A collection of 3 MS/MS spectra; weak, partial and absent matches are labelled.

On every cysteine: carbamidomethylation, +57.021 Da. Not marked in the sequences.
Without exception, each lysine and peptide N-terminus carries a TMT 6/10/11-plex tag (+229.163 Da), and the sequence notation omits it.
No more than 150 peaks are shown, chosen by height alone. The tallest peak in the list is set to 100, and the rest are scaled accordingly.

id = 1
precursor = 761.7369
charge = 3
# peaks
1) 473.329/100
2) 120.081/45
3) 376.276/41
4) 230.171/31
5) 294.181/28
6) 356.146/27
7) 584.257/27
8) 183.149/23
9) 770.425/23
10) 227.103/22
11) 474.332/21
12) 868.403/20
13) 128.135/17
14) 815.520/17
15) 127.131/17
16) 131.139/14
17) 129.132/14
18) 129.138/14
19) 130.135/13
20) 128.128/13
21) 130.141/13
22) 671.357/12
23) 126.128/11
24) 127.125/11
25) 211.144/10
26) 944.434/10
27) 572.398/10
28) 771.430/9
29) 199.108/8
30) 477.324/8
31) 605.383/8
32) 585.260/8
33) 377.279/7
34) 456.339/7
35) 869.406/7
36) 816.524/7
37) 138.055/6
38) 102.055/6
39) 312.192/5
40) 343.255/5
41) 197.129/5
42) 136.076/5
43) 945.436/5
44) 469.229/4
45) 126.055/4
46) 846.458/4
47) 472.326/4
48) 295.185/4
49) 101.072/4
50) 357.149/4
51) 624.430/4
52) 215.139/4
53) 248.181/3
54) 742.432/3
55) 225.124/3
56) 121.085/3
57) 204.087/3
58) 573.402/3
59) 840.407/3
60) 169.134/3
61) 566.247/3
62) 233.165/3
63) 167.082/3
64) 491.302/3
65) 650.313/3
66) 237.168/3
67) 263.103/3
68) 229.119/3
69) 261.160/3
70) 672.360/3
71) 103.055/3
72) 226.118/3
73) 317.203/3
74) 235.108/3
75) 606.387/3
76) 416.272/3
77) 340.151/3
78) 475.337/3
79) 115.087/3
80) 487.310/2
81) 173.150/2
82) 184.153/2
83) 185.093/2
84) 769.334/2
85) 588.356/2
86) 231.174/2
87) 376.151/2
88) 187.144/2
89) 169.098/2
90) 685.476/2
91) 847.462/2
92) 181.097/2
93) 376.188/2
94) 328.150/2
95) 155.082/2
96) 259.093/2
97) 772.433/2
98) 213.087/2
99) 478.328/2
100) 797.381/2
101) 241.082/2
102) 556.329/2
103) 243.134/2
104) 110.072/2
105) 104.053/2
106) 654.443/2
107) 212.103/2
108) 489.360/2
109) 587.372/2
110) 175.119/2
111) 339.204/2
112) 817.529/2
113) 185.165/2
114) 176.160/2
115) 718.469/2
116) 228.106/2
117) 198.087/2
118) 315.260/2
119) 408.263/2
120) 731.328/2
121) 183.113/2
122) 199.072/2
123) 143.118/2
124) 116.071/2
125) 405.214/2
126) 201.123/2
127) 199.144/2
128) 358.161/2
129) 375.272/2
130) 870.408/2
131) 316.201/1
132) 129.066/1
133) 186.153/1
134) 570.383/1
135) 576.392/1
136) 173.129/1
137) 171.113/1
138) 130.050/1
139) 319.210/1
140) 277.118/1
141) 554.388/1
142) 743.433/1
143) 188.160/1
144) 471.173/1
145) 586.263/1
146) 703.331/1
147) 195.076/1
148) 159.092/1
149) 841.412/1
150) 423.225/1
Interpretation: unknown
Precursor neutral mass: 2282.189 Da

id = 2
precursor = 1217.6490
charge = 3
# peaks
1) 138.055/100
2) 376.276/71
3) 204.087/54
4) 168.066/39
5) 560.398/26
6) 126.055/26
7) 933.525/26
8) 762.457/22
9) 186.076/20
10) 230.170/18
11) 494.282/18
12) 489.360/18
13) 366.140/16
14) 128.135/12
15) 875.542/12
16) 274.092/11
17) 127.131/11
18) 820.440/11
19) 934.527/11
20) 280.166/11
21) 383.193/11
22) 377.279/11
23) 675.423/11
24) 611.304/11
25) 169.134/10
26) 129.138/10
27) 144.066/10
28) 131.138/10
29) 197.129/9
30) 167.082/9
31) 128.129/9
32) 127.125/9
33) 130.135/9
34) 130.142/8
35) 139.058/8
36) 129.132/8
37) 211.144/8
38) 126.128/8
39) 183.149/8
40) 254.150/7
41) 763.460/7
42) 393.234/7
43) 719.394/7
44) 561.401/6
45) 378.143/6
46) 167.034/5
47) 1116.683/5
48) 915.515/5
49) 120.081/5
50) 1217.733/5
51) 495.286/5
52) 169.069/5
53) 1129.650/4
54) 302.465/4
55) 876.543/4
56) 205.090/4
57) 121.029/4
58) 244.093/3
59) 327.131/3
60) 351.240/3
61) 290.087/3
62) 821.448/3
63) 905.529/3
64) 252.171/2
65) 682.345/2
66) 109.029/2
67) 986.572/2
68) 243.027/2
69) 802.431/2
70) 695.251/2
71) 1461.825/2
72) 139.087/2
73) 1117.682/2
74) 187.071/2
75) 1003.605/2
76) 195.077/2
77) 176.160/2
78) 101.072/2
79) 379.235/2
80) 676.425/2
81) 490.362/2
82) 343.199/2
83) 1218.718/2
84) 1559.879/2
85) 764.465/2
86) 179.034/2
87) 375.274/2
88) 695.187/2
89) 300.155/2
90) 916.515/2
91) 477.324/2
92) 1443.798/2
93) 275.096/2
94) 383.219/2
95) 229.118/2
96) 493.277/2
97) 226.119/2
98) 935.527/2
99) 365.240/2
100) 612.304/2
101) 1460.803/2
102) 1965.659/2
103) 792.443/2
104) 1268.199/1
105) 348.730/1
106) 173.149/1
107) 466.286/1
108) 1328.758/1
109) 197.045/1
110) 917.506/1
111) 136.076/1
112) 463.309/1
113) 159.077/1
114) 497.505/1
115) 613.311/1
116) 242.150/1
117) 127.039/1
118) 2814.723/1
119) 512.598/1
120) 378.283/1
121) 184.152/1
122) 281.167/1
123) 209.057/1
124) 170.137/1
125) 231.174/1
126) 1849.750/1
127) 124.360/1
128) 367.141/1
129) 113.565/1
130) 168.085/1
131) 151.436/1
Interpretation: not identified
Precursor neutral mass: 3649.925 Da

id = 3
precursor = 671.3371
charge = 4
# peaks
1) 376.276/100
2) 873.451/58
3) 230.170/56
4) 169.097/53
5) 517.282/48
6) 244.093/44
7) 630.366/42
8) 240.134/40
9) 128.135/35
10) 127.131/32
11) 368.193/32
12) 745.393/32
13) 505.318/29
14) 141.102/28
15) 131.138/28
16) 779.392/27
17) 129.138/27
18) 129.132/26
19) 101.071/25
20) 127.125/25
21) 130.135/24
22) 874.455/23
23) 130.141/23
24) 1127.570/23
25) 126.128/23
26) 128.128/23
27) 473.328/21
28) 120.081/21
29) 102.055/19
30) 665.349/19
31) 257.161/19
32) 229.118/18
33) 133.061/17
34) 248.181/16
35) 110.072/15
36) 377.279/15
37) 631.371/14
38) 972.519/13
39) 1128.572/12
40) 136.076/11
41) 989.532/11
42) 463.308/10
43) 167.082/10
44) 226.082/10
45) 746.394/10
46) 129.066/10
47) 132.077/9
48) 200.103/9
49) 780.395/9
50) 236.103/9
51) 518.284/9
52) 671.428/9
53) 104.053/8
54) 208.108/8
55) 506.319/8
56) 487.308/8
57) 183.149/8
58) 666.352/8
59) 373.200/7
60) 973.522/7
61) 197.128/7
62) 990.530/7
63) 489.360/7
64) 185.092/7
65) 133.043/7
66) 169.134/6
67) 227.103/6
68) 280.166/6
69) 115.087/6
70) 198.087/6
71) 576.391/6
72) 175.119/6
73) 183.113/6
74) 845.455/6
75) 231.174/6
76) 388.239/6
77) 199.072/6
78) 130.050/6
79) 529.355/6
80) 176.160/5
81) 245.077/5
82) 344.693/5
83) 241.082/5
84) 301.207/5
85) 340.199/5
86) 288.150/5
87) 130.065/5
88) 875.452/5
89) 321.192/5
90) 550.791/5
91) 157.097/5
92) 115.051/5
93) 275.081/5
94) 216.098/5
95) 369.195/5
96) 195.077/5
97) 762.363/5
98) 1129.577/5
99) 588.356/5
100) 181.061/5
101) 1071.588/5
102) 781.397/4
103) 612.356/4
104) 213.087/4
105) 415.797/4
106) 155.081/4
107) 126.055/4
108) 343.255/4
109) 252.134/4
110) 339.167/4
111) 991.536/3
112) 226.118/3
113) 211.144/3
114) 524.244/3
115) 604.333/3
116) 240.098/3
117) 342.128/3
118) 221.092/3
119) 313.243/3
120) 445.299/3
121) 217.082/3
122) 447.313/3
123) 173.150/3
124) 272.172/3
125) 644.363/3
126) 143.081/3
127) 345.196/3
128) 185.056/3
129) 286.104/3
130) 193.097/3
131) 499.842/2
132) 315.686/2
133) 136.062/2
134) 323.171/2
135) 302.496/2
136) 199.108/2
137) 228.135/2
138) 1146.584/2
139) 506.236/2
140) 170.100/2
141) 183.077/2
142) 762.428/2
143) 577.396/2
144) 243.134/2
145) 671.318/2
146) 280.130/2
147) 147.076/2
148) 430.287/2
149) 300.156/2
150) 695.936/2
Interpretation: unidentified
Precursor neutral mass: 2681.319 Da

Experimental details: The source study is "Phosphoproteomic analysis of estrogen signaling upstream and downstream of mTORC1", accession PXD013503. The specimen is from Homo sapiens. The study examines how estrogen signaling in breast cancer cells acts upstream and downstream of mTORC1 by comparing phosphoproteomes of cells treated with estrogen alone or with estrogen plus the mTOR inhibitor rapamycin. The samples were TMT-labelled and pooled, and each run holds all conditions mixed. The mass spectrometer used for acquisition was Q Exactive.